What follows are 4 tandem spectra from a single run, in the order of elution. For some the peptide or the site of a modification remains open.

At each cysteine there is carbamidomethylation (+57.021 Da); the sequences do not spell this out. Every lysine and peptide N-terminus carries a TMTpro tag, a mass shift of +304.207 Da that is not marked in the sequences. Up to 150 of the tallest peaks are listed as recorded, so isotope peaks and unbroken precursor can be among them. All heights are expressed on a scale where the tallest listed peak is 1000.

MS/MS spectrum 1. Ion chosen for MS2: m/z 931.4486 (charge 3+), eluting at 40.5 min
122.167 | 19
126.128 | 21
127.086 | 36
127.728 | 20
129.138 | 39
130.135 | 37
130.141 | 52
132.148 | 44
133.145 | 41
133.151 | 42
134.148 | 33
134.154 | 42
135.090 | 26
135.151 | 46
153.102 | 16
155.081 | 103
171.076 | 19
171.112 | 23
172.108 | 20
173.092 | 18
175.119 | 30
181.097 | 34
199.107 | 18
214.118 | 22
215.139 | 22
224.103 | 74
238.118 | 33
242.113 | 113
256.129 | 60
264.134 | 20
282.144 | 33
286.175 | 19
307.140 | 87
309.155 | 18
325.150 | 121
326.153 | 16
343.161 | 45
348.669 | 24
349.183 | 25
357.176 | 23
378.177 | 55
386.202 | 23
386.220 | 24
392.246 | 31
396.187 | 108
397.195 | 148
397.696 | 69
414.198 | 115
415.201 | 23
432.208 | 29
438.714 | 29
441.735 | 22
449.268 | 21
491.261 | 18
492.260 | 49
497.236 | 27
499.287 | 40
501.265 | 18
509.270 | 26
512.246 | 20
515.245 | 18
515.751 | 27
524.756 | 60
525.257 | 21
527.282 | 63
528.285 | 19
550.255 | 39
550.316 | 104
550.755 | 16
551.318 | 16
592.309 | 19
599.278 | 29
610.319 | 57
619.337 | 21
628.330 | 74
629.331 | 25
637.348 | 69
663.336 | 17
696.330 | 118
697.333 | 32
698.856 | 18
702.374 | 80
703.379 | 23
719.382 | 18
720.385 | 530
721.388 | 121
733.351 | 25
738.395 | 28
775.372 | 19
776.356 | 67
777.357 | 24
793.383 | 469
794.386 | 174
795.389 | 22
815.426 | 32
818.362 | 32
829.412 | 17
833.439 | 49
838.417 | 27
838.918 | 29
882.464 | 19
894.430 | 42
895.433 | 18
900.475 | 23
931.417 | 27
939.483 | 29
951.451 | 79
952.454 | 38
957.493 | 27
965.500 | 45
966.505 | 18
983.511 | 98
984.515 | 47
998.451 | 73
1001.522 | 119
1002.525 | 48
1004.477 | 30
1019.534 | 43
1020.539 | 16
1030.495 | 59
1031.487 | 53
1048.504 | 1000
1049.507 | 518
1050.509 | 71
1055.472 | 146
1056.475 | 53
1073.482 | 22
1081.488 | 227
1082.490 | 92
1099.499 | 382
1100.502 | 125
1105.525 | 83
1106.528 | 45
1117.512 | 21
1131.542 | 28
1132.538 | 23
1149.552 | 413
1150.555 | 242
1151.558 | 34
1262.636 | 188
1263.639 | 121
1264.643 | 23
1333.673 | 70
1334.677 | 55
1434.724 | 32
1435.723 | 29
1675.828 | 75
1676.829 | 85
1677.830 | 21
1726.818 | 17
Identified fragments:
175.119  y1+
349.183  y3+
512.246  y4+
599.278  y5+
696.330  y6+
348.669  y6++
793.383  y7+
397.195  y7++
894.430  y8+
951.451  y9+
1048.504  y10+
524.756  y10++
1149.552  y11+
1262.636  y12+
1333.673  y13+
1434.724  y14+
1675.828  y17+
838.417  y17++
392.246  b1+
449.268  b2+
550.316  b3+
637.348  b4+
818.362  b5+
1117.512  b8+
775.372  y7-H2O+
776.356  y7-NH3+
438.714  y8-H2O++
1030.495  y10-H2O+
515.751  y10-H2O++
1131.542  y11-H2O+
829.412  y17-H2O++
619.337  b4-H2O+
720.385  b5-H3PO4+
998.451  b7-H2O+
1019.534  b8-H3PO4+
1099.499  b8-H2O+
1726.818  b15-H2O+
127.086  internal PG-CO
155.081  internal PG
171.112  internal PT-CO
173.092  internal TA
181.097  internal PT-H2O
199.107  internal PT
215.139  internal IT
224.103  internal PGS-H2O
238.118  internal TPG-H2O
242.113  internal PGS
256.129  internal TPG
264.134  internal PPS-H2O
282.144  internal PPS
286.175  internal TAI
343.161  internal TPGS
357.176  internal TTPG
414.198  internal PGSTA
527.282  internal PGSTAI
126.128  tag reporter
129.138  tag reporter
130.135  tag reporter
130.141  tag reporter
132.148  tag reporter
133.145  tag reporter
133.151  tag reporter
134.148  tag reporter
134.154  tag reporter
135.151  tag reporter
397.696  y7++ isotope
415.201  internal PGSTA isotope
525.257  y10++ isotope
528.285  internal PGSTAI isotope
551.318  b3+ isotope
697.333  y6+ isotope
721.388  b5-H3PO4+ isotope
777.357  y7-NH3+ isotope
794.386  y7+ isotope
795.389  y7+ 2nd isotope
838.918  y17++ isotope
895.433  y8+ isotope
952.454  y9+ isotope
1020.539  b8-H3PO4+ isotope
1049.507  y10+ isotope
1050.509  y10+ 2nd isotope
1100.502  b8-H2O+ isotope
1132.538  y11-H2O+ isotope
1150.555  y11+ isotope
1151.558  y11+ 2nd isotope
1263.639  y12+ isotope
1264.643  y12+ 2nd isotope
1334.677  y13+ isotope
1435.723  y14+ isotope
1676.829  y17+ isotope
1677.830  y17+ 2nd isotope
Proposed peptide: SGTST(ph)PTTPGSTAITPGTPPSYSSR
Confidence: 95%
Molecular formula: C109[13C]7H188N29[15N]2O46P
Precursor error: +0.1 ppm
Source protein: Microtubule-associated protein 2 (MAP2, P11137)

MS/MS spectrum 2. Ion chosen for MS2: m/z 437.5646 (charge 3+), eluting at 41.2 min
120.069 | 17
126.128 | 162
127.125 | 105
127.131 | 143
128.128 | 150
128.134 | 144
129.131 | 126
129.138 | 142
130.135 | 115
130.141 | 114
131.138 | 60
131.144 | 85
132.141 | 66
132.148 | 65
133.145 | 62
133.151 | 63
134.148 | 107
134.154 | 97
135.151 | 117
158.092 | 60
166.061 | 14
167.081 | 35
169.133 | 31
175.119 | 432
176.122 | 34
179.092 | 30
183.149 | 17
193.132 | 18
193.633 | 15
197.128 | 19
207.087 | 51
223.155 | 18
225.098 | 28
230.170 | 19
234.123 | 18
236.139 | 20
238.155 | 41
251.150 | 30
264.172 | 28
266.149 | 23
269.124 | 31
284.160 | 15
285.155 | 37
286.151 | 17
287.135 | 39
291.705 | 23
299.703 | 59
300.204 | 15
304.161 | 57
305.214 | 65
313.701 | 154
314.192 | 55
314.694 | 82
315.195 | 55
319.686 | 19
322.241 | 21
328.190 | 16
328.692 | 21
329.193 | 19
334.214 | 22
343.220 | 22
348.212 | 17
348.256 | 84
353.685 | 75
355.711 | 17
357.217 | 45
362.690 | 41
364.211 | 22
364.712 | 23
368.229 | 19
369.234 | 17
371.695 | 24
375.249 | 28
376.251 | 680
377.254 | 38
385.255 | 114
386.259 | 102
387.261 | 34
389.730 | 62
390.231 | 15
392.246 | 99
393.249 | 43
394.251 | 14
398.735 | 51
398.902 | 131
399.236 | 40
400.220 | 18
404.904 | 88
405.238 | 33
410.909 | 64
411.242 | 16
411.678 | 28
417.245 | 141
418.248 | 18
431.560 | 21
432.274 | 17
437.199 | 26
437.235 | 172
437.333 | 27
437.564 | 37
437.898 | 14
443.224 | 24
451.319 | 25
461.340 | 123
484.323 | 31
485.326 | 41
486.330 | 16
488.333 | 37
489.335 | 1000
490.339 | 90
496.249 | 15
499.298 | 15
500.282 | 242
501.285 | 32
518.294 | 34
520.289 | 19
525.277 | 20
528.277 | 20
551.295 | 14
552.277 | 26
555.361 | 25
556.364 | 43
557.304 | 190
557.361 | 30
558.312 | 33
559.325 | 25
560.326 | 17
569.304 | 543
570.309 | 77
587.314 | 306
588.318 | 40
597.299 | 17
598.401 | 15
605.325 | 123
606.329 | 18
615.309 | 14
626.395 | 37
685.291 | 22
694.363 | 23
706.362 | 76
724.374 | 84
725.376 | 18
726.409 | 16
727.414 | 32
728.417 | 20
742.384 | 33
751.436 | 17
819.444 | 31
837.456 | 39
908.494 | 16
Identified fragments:
175.119  y1+
304.161  y2+
417.245  y3+
518.294  y4+
685.291  y5+
411.678  y6++
376.251  b1+
489.335  b2+
626.395  b3+
313.701  b3++
158.092  y1-NH3+
286.151  y2-H2O+
287.135  y2-NH3+
399.236  y3-H2O+
400.220  y3-NH3+
500.282  y4-H2O+
587.314  y5-H3PO4+
724.374  y6-H3PO4+
362.690  y6-H3PO4++
837.456  y7-H3PO4+
348.212  b4-H3PO4++
398.735  b5-H3PO4++
348.256  a1+
461.340  a2+
598.401  a3+
404.904  prec-H3PO4+++
431.560  prec-H2O+++
437.564  prec+++
223.155  internal LH-CO
251.150  internal LH
305.214  intact tag
126.128  tag reporter
127.125  tag reporter
127.131  tag reporter
128.128  tag reporter
128.134  tag reporter
129.131  tag reporter
129.138  tag reporter
130.135  tag reporter
130.141  tag reporter
131.138  tag reporter
131.144  tag reporter
132.141  tag reporter
132.148  tag reporter
133.145  tag reporter
133.151  tag reporter
134.148  tag reporter
134.154  tag reporter
135.151  tag reporter
176.122  y1+ isotope
377.254  b1+ isotope
405.238  prec-H3PO4+++ isotope
418.248  y3+ isotope
437.898  prec+++ isotope
490.339  b2+ isotope
501.285  y4-H2O+ isotope
588.318  y5-H3PO4+ isotope
725.376  y6-H3PO4+ isotope
Proposed peptide: ALHS(ph)TLER
Confidence: 65%
Other candidates: ALHST(ph)LER - 35%
The fragments leave the site open.
Source protein: Protocadherin-10 (PCDH10, Q9P2E7)

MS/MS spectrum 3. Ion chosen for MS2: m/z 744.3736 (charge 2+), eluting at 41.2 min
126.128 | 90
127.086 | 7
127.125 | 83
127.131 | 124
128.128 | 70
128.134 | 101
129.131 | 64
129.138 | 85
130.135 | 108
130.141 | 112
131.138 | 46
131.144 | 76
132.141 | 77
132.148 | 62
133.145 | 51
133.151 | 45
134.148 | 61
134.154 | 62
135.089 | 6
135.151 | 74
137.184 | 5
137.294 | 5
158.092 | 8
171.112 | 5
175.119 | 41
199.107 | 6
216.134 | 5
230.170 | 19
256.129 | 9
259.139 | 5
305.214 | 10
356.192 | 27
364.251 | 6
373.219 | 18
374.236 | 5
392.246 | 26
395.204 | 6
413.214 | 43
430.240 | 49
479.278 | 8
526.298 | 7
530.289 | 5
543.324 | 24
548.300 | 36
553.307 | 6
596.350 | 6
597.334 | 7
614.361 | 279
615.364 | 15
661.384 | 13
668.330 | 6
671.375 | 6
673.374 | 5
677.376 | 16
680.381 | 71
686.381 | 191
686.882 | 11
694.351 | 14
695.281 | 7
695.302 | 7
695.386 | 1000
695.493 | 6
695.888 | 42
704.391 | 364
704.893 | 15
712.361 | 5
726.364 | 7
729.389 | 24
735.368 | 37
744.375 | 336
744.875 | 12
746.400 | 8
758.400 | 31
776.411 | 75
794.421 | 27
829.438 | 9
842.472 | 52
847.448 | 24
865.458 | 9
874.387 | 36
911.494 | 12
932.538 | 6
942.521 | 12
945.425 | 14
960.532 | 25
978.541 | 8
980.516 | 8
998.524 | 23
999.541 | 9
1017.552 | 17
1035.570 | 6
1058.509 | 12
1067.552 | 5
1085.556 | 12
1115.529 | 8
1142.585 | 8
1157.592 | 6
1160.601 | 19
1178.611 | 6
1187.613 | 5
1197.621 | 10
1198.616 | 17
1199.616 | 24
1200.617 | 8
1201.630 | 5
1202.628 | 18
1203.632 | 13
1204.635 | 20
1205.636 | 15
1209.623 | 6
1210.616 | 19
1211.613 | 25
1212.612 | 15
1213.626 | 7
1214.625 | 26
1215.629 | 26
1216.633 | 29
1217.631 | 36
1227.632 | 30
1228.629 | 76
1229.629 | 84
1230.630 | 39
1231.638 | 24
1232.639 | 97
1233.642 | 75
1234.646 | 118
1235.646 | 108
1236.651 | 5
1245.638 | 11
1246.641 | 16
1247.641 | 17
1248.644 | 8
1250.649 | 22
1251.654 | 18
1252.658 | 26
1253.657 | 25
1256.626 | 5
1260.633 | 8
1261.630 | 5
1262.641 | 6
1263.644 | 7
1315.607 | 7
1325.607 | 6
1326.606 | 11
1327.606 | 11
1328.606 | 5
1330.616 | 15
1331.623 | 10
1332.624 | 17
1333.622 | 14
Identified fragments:
175.119  y1+
373.219  y3+
430.240  y4+
543.324  y5+
614.361  y6+
729.389  y7+
842.472  y8+
392.246  b1+
479.278  b2+
874.387  b5+
945.425  b6+
1058.509  b7+
1115.529  b8+
158.092  y1-NH3+
259.139  y2-NH3+
356.192  y3-NH3+
413.214  y4-NH3+
526.298  y5-NH3+
596.350  y6-H2O+
597.334  y6-NH3+
712.361  y7-NH3+
911.494  y9-H3PO4+
998.524  y10-H3PO4+
548.300  b3-H3PO4+
661.384  b4-H3PO4+
776.411  b5-H3PO4+
847.448  b6-H3PO4+
960.532  b7-H3PO4+
1017.552  b8-H3PO4+
364.251  a1+
695.386  prec-H3PO4++
735.368  prec-H2O++
744.375  prec++
171.112  internal LG
199.107  internal PT
256.129  internal GPT
305.214  intact tag
126.128  tag reporter
127.125  tag reporter
127.131  tag reporter
128.128  tag reporter
128.134  tag reporter
129.131  tag reporter
129.138  tag reporter
130.135  tag reporter
130.141  tag reporter
131.138  tag reporter
131.144  tag reporter
132.141  tag reporter
132.148  tag reporter
133.145  tag reporter
133.151  tag reporter
134.148  tag reporter
134.154  tag reporter
135.151  tag reporter
615.364  y6+ isotope
695.888  prec-H3PO4++ isotope
744.875  prec++ isotope
Proposed peptide: SSS(ph)LDALGPTR
Confidence: 75%
Other candidates: SS(ph)SLDALGPTR - 25%
The fragments leave the site open.
Source protein: Uncharacterized protein C1orf198 (C1orf198, Q9H425)

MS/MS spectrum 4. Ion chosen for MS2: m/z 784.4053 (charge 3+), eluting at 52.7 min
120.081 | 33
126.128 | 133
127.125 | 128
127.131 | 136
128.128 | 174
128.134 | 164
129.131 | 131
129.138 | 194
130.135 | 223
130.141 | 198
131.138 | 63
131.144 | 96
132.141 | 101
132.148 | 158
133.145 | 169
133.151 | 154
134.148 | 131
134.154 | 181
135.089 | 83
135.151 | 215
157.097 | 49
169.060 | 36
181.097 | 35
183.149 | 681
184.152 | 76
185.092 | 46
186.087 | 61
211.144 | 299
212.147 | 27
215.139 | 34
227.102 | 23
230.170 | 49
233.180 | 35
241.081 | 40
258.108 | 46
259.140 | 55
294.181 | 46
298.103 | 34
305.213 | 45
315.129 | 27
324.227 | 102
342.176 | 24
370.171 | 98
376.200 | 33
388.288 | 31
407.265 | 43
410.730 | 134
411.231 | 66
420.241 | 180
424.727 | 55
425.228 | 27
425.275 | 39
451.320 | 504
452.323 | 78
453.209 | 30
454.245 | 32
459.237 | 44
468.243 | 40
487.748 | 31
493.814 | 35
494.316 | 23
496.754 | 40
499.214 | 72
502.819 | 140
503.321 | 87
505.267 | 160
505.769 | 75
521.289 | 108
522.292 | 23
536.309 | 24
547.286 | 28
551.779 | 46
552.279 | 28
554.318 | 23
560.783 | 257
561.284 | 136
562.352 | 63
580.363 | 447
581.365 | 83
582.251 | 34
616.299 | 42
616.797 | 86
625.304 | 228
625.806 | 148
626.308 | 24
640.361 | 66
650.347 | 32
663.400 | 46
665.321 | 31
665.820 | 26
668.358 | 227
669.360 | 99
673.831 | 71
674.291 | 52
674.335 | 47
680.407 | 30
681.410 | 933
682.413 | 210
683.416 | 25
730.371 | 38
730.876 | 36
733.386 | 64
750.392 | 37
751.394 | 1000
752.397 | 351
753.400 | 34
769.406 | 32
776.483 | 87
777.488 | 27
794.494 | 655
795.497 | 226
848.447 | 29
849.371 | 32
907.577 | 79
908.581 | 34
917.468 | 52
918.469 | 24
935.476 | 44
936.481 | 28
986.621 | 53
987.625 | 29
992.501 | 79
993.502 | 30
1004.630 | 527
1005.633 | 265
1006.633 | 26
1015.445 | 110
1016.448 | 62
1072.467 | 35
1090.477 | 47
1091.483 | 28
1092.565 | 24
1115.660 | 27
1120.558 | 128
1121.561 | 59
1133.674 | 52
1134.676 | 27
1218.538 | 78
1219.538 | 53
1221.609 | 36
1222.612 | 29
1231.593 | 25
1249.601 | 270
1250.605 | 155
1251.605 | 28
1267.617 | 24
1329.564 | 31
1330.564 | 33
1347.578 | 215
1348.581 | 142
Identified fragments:
451.320  y1+
580.363  y2+
681.410  y3+
794.494  y4+
907.577  y5+
1004.630  y6+
502.819  y6++
1133.674  y7+
420.241  b1+
521.289  b2+
668.358  b3+
849.371  b4+
1090.477  b7+
1218.538  b8+
1347.578  b9+
562.352  y2-H2O+
663.400  y3-H2O+
776.483  y4-H2O+
986.621  y6-H2O+
493.814  y6-H2O++
1115.660  y7-H2O+
650.347  b3-H2O+
751.394  b4-H3PO4+
848.447  b5-H3PO4+
935.476  b6-H3PO4+
1015.445  b6-H2O+
992.501  b7-H3PO4+
1072.467  b7-H2O+
1120.558  b8-H3PO4+
1249.601  b9-H3PO4+
1329.564  b9-H2O+
1330.564  b9-NH3+
640.361  a3+
157.097  internal PS-CO
183.149  internal PI-CO
185.092  internal PS
186.087  internal GQ
211.144  internal PI
215.139  internal LT
227.102  internal EP
258.108  internal QE
315.129  internal GQE
324.227  internal PIL
370.171  internal PSGQ
425.275  internal PILT
468.243  internal QEPI
499.214  internal PSGQE
554.318  internal PILTE
120.081  imm F
305.213  intact tag
126.128  tag reporter
127.125  tag reporter
127.131  tag reporter
128.128  tag reporter
128.134  tag reporter
129.131  tag reporter
129.138  tag reporter
130.135  tag reporter
130.141  tag reporter
131.138  tag reporter
131.144  tag reporter
132.141  tag reporter
132.148  tag reporter
133.145  tag reporter
133.151  tag reporter
134.148  tag reporter
134.154  tag reporter
135.151  tag reporter
184.152  internal PI-CO isotope
212.147  internal PI isotope
452.323  y1+ isotope
494.316  y6-H2O++ isotope
503.321  y6++ isotope
522.292  b2+ isotope
581.365  y2+ isotope
669.360  b3+ isotope
682.413  y3+ isotope
683.416  y3+ 2nd isotope
752.397  b4-H3PO4+ isotope
753.400  b4-H3PO4+ 2nd isotope
777.488  y4-H2O+ isotope
795.497  y4+ isotope
908.581  y5+ isotope
936.481  b6-H3PO4+ isotope
987.625  y6-H2O+ isotope
993.502  b7-H3PO4+ isotope
1005.633  y6+ isotope
1006.633  y6+ 2nd isotope
1016.448  b6-H2O+ isotope
1091.483  b7+ isotope
1121.561  b8-H3PO4+ isotope
1134.676  y7+ isotope
1219.538  b8+ isotope
1250.605  b9-H3PO4+ isotope
1251.605  b9-H3PO4+ 2nd isotope
1348.581  b9+ isotope
Proposed peptide: DTFT(ph)PSGQEPILTEK
Confidence: 99%
Molecular formula: C89[13C]14H166N19[15N]4O36P
Precursor error: -0.6 ppm
Source protein: Microtubule-associated protein 2 (MAP2, P11137)

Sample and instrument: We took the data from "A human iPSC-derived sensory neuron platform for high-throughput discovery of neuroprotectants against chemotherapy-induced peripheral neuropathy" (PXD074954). The origin of the sample is Homo sapiens. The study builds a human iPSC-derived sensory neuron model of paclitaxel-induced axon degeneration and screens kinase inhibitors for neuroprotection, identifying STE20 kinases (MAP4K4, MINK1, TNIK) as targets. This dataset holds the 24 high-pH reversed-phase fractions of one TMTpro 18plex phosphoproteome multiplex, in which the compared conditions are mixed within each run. Protease for the digest: trypsin. Acquisition: HCD on Orbitrap Ascend.